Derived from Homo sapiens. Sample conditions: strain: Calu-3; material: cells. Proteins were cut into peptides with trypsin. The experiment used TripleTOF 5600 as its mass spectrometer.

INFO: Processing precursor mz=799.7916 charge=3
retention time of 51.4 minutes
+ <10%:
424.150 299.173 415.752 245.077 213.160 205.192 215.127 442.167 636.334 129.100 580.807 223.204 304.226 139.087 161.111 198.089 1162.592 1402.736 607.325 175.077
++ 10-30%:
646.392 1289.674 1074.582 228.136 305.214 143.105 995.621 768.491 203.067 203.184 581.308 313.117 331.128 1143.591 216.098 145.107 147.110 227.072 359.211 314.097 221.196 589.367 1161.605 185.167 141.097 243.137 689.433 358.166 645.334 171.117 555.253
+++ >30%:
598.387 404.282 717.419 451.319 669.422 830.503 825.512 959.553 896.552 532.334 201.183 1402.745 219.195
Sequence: [iTRAQ8plex]-VQGGALEDSQLVAGVAFK[iTRAQ8plex] (prob. 0.99)
Formula: C93[13C]14H177N27[15N]2O32 | Calculated monoisotopic mass: 2396.3525 Da | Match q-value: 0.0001 | Protein's organism: Homo sapiens | Measured neutral mass: 2396.353 Da | Order not shown by the fragments: none
Fragment ions: {"451.319": "y(1)", "598.387": "y(2)", "669.422": "y(3)", "768.491": "y(4)", "825.512": "y(5)", "896.552": "y(6)", "995.621": "y(7)", "404.282": "b(1)", "532.334": "b(2)", "589.367": "b(3)", "646.392": "b(4)", "717.419": "b(5)", "830.503": "b(6)", "959.553": "b(7)", "1074.582": "b(8)", "1161.605": "b(9)", "1289.674": "b(10)", "1402.745": "b(11)", "1143.591": "b(9)-H2O", "198.089": "internal-SQ-H2O", "203.067": "internal-DS", "213.160": "internal-LV", "216.098": "internal-SQ", "228.136": "internal-VAG", "245.077": "internal-ED", "299.173": "internal-GGAL", "313.117": "internal-DSQ-H2O", "331.128": "internal-DSQ", "305.214": "whole tag"}